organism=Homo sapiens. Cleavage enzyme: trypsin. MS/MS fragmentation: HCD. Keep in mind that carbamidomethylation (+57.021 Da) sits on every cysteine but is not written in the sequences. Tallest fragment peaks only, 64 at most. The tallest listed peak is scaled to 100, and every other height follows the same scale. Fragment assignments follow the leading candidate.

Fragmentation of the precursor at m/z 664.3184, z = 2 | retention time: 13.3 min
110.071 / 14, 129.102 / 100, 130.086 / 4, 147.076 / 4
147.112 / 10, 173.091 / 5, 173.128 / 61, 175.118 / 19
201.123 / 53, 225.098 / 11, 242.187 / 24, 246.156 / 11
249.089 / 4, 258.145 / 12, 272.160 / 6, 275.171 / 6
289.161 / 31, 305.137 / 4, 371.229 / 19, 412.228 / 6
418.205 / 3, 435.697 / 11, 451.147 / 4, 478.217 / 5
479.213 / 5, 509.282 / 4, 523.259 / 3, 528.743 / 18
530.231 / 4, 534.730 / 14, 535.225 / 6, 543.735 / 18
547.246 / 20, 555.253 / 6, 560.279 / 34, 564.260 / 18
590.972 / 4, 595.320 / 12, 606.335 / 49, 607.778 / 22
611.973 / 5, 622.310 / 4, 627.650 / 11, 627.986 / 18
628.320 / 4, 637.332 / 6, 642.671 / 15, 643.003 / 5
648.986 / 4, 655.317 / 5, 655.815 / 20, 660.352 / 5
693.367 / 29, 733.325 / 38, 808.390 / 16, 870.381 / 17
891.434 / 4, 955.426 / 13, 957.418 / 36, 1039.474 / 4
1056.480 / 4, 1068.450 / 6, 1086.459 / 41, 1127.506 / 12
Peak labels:
mz,ion
110.071,imm(H)
175.118,y1
242.187,b2
289.161,y2
371.229,b3
418.205,y3
435.697,y6²⁺
479.213,y7²⁺
534.730,y8-H2O²⁺
535.225,y8-NH3²⁺
543.735,y8²⁺
547.246,y4
595.320,b5
607.778,y9²⁺
655.317,parent-H2O²⁺
655.815,parent-NH3²⁺
733.325,y5
870.381,y6
957.418,y7
1039.474,b8
1068.450,y8-H2O
1086.459,y8
Ranked matches:
1. LKESHWEENR 0.90
PTMs: none; Calculated monoisotopic mass: 1326.6317 Da; Precursor mass error: -7.1 ppm; Matched intensity: 39%; Backbone bonds with an ion: 9 of 9; Observed mass: 1326.622 Da